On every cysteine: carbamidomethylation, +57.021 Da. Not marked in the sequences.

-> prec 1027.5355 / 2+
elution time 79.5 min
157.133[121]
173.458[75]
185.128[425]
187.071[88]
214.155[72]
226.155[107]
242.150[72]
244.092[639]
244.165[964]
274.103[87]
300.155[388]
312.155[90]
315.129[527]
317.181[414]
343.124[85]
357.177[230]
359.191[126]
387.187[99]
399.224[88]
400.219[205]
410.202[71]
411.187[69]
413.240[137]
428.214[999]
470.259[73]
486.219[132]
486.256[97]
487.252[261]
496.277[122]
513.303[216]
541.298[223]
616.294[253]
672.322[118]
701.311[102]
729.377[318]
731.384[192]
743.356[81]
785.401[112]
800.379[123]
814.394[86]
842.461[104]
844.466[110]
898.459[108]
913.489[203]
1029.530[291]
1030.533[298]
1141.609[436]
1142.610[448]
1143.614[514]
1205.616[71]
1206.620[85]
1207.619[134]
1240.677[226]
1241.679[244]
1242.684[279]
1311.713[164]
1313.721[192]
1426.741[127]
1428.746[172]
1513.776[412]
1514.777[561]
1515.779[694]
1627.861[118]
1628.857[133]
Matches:
  IADQISDAVLDAILEQDPK [firm]
Precursor error: -0.7 ppm
Explained intensity: 76%
Backbone bonds with an ion: 14 of 18
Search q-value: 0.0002
Protein match: S-adenosylmethionine synthase (metK, P0A819)
Protein's organism: Escherichia coli
Observed mass: 2053.056 Da
Peak identities: 428.214 is b4; 244.165 is y2; 1515.779 is y14 2nd isotope; 244.092 is int DQ; 1514.777 is y14 isotope; 315.129 is int ADQ; 1143.614 is y10 2nd isotope; 1142.610 is y10 isotope; 1141.609 is y10; 185.128 is b2; 1513.776 is y14; 300.155 is b3; 729.377 is y6; 1242.684 is y11 2nd isotope; 487.252 is y4; 616.294 is y5; 1241.679 is y11 isotope; 357.177 is int DQI; 1240.677 is y11; 541.298 is b5; 513.303 is a5; 400.219 is a4; 1311.713 is y12; 413.240 is int LDAI; 486.219 is int LEQD; 1426.741 is y13; 359.191 is y3; 157.133 is a2; 226.155 is y2-H2O; 842.461 is y7; 387.187 is int ISDA; 187.071 is int AD; 399.224 is int DAVL; 274.103 is int SDA; 814.394 is b8; 743.356 is b7; 242.150 is int QI; 214.155 is int QI-CO; 410.202 is b4-H2O; 411.187 is b4-NH3

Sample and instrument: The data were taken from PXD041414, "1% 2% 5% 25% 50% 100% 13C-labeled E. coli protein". The analysed material came from Escherichia coli. Experimental condition: material: cells; medium: M9 minimal medium with glucose; extract: TCA-acetone protein extract, FASP tryptic digest; treatment: 13C-glucose labelling; dose: 5% 13C atom abundance. Enzyme: trypsin. MS/MS on Orbitrap Fusion, fragmentation by HCD.